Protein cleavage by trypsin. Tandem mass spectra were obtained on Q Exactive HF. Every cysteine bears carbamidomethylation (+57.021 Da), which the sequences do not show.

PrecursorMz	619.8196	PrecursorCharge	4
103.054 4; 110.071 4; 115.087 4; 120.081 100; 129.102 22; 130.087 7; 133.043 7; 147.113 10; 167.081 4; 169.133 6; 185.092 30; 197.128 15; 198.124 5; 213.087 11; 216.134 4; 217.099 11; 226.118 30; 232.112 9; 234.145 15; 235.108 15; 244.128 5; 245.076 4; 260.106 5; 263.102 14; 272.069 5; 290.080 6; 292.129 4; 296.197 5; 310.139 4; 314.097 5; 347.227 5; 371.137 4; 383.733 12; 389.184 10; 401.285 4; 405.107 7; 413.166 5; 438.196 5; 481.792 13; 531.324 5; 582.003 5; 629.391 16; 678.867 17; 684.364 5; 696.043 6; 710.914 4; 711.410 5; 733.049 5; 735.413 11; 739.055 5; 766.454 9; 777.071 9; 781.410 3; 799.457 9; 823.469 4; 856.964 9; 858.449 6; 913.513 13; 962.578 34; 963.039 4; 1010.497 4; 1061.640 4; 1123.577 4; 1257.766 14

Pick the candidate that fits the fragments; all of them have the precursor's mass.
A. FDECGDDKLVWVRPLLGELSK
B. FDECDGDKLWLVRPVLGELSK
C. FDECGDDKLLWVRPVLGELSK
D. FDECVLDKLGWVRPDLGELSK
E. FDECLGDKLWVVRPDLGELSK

D. Matched b and y ions: 6 for A, 6 for B, 6 for C, 12 for D and 7 for E.

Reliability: 99%
Peaks accounted for:
120.08  immonium F
129.10  y1-H2O
130.09  y1-NH3
133.04  immonium C(cam)
147.11  y1
216.13  y2-H2O
234.15  y2
235.11  a2
263.10  b2
347.23  y3
405.11  internal DEC
678.87  y12++
735.41  y13++
777.07  y20+++
799.46  y14++
856.96  y15++
858.45  y8
913.51  y16++
963.04  y17++